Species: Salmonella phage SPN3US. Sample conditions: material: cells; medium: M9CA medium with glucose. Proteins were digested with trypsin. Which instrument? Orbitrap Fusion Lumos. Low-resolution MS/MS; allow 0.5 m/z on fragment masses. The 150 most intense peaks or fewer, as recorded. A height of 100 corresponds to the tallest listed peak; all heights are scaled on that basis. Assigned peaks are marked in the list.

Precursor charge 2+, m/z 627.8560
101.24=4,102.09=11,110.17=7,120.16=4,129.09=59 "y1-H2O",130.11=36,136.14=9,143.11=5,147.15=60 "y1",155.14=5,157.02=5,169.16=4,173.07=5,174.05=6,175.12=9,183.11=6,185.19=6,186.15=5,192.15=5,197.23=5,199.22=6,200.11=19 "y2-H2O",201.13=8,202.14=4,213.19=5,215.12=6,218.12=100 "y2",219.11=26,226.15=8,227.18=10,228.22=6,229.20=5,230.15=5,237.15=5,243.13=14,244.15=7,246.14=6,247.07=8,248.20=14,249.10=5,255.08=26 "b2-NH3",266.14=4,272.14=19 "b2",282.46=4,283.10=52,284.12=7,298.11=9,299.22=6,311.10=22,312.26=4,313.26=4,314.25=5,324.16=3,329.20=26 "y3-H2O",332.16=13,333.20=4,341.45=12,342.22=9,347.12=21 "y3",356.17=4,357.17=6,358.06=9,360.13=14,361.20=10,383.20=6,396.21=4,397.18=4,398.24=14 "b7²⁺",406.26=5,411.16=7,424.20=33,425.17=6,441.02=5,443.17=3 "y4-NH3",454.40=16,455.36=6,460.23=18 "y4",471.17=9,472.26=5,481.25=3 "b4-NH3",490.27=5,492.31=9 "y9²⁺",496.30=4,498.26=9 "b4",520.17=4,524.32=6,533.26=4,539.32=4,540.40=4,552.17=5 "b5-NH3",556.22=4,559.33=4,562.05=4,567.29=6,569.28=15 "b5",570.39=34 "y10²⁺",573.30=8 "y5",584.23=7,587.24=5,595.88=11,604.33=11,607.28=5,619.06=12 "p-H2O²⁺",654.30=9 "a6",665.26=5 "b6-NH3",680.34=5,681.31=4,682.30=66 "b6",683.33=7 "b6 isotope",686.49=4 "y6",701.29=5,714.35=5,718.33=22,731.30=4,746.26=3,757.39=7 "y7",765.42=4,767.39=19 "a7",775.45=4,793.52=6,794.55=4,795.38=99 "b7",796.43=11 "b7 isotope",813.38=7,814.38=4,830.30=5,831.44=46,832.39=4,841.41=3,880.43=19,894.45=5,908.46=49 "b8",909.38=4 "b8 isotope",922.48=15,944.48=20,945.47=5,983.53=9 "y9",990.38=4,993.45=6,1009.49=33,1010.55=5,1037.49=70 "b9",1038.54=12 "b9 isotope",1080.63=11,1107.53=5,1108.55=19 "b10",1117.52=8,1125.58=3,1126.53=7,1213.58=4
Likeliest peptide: DRPEALILEAK (99%)
Elemental formula: C55H95N15O18 | Theoretical neutral mass: 1253.6980 Da | Error: -0.4 ppm | Matched intensity: 47% | Bonds covered: 9 of 10 | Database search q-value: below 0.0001 | From protein: site-specific DNA-methyltransferase (adenine-specific) (SPN3US_0105, G5DEJ8) | Residues: 58-68 | Organism: Salmonella phage | Observed mass: 1253.697 Da | Order not fixed by the main ion series: P3-E4